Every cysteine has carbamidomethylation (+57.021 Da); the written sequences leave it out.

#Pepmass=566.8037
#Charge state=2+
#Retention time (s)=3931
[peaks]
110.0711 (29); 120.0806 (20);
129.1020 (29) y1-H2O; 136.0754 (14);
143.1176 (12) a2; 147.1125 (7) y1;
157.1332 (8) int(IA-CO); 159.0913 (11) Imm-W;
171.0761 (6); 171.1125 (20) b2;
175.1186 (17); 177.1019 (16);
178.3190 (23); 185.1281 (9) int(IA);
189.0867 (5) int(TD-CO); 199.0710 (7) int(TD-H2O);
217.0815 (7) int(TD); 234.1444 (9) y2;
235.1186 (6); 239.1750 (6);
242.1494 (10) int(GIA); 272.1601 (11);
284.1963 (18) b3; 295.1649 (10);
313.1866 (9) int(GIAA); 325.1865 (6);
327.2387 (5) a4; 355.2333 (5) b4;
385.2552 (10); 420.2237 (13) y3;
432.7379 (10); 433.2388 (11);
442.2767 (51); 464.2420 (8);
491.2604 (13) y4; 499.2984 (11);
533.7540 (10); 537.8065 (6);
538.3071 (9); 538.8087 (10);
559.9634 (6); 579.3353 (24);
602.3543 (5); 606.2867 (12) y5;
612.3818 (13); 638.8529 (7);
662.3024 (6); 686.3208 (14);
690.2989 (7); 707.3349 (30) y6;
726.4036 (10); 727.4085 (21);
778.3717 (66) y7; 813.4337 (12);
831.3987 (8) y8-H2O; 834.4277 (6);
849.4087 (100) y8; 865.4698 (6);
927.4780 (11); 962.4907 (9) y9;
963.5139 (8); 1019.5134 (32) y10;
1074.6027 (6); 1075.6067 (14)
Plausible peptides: {"LGIAATDAWSK": "99%"}
PTMs: none; Calculated monoisotopic mass: 1131.5924 Da; Precursor error: +0.4 ppm; Intensity explained: 49%; Bond coverage: 10 of 10; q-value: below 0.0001; Residues the ladder does not order: none

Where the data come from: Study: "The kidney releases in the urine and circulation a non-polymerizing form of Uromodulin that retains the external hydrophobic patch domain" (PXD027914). Experimental condition: organism: Homo sapiens; method: Orbitrap Fusion Lumos, trypsin digest, EThcD. Protein digestion was performed with trypsin. Fragmentation = HCD.